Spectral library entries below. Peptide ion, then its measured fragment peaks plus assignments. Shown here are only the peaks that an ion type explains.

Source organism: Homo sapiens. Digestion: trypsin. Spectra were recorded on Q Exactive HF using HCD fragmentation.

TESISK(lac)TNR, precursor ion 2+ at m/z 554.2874
201.124  41 [int. SI]
203.103  718 [a2]
231.098  491 [b2]
288.158  35 [int. SK(lac)]
289.160  53 [y2]
300.119  245 [b3-H2O]
318.129  172 [b3]
390.207  158 [y3]
430.235  42 [y7-H2O(2+)]
590.326  128 [y4]
660.332  45 [y5-NH3]
677.359  862 [y5]
790.439  234 [y6]
859.461  59 [y7-H2O]
860.454  73 [y7-NH3]
877.475  999 [y7]
1006.523  53 [y8]
P(correct): 90%